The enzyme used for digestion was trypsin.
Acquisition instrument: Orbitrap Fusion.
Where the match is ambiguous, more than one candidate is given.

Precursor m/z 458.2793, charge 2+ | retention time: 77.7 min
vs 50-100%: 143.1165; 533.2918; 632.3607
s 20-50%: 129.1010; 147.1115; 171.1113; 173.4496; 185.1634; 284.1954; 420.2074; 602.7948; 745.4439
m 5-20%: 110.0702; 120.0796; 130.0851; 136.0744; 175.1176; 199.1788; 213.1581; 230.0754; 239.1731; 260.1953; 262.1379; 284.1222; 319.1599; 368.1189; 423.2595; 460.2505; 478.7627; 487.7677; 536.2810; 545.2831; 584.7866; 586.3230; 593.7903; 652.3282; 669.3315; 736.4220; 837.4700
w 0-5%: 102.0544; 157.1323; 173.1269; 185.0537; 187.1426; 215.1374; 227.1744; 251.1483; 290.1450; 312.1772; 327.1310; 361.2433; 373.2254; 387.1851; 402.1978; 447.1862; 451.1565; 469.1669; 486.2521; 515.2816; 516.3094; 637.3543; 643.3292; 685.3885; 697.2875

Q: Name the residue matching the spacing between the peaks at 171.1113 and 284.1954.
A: The peaks are 113.0841 apart, matching leucine or isoleucine (L/I) with residue mass 113.0841.

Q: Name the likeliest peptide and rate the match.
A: {"GLIVITGDK": "99%"}

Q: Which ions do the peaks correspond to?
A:
147.1115 y1 +K
262.1379 y2 +D
319.1599 y3 +G
420.2074 y4 +T
533.2918 y5 +I
632.3607 y6 +V
745.4439 y7 +I
373.2254 y7++
171.1113 b2 +GL
284.1954 b3 +I
129.1010 y1-H2O
130.0851 y1-NH3
402.1978 y4-H2O
515.2816 y5-H2O
143.1165 a2
185.1634 internal IV-CO
187.1426 internal IT-CO
199.1788 internal LI-CO
213.1581 internal IV
215.1374 internal IT
227.1744 internal LI
387.1851 internal ITGD
Apparently also in the isolation window: AVDDHTVEFTLK, charge 3, m/z 458.90; its peaks: y2 260.1953, y3 361.2433, y5 637.3543, y6 736.4220, y7 837.4700